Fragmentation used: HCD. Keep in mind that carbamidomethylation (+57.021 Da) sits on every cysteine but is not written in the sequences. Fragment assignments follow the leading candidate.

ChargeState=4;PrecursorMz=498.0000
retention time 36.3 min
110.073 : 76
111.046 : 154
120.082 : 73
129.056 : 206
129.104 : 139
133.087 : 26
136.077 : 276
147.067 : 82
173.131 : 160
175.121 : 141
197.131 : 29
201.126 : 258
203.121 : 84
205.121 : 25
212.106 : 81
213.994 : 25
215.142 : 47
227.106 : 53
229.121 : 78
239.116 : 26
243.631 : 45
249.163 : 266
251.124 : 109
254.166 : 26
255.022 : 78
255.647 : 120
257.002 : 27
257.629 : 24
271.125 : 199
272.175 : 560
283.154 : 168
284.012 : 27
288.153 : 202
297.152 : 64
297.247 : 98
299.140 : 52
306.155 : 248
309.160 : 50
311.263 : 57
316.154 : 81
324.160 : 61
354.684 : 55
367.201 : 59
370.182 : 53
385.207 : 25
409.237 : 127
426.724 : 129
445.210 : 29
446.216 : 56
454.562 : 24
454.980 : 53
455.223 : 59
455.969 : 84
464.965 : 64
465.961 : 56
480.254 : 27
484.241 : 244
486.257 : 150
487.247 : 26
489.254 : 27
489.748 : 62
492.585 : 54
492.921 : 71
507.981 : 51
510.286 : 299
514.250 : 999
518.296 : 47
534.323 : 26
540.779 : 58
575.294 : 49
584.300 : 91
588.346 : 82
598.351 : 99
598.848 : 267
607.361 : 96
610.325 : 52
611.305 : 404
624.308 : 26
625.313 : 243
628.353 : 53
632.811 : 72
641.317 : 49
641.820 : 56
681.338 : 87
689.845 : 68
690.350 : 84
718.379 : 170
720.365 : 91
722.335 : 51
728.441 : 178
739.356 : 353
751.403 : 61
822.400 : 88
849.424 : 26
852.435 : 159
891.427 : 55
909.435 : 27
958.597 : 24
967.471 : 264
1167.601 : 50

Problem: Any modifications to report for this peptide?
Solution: No modifications to list.

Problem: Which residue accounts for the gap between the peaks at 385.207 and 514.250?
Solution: The peaks are 129.043 apart, matching glutamate (E) with residue mass 129.043.

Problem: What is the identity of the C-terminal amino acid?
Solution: That is arginine (R).

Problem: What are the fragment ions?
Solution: 175.121 -> y1, 272.175 -> y2, 409.237 -> y3, 205.121 -> y3(2+), 510.286 -> y4, 255.647 -> y4(2+), 625.313 -> y5, 739.356 -> y6, 370.182 -> y6(2+), 852.435 -> y7, 426.724 -> y7(2+), 967.471 -> y8, 484.241 -> y8(2+), 540.779 -> y9(2+), 1167.601 -> y10, 584.300 -> y10(2+), 641.317 -> y11(2+), 689.845 -> y12(2+), 492.585 -> y13(3+), 288.153 -> b2, 385.207 -> b3, 514.250 -> b4, 257.629 -> b4(2+), 611.305 -> b5, 306.155 -> b5(2+), 354.684 -> b6(2+), 822.400 -> b7, 909.435 -> b8, 455.223 -> b8(2+), 254.166 -> y2-H2O, 722.335 -> y6-NH3, 575.294 -> y10-H2O(2+), 632.811 -> y11-NH3(2+), 681.338 -> y12-NH3(2+), 271.125 -> b2-NH3, 367.201 -> b3-H2O, 297.152 -> b5-H2O(2+), 690.350 -> b6-H2O, 891.427 -> b8-H2O, 446.216 -> b8-H2O(2+), 486.257 -> a4, 173.131 -> internal SL-CO, 201.126 -> internal SL, 212.106 -> internal PN, 227.106 -> internal PE, 229.121 -> internal LD, 239.116 -> internal TH, 299.140 -> internal PNS, 309.160 -> internal PPN, 316.154 -> internal SLD, 324.160 -> internal PEP, 624.308 -> internal PPNSLD, 110.073 -> Imm-H, 492.921 -> y13(3+) M+1, 641.820 -> y11(2+) M+1

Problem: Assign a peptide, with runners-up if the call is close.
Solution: MRPEPPNSLDLNDTHPR, near certain

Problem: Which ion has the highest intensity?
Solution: The peak at m/z 514.250 is assigned to b4, which represents the first 4 residues (MRPE), charge 1+.